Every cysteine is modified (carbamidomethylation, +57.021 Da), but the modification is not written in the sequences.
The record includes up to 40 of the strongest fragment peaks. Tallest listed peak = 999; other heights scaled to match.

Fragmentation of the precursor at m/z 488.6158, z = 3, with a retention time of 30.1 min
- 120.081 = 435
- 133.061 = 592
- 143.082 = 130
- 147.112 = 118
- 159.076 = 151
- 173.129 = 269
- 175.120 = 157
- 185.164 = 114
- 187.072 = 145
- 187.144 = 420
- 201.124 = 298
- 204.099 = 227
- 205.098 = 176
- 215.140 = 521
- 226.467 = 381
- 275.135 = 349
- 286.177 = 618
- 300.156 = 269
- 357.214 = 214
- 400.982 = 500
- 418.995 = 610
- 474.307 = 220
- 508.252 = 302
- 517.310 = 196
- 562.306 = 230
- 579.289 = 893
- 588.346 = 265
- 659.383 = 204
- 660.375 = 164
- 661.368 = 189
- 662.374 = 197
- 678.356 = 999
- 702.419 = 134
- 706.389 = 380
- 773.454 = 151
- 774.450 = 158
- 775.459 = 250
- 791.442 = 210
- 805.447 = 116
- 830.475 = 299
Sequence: THLVSPAVAAATAVR - probable
PTMs: none
Chemical formula: C64H110N20O19
Monoisotopic mass: 1462.8256 Da
Mass error: -0.0 ppm
Intensity explained: 10%
Cleavages seen: 5 of 14
Neutral mass: 1462.826 Da
Stretches of unproven order: T1-A7, A11-V14
Peak assignments:
175.120,y1
517.310,y5
588.346,y6
659.383,y7
706.389,b7
Probably co-isolated: FGADIVVTR (2+), giving b2 205.098, y4 474.307, y6 702.419, y7 773.454, y8 830.475

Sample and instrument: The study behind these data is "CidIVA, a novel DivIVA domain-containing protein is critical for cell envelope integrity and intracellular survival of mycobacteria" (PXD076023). Recorded for this sample: organism: Mycobacterium smegmatis; material: cell lysate immunoprecipitate; treatment: anti-FLAG pull-down; time: 12 h growth. The protease used was trypsin. Note that the data were acquired on orbitrap with HCD fragmentation.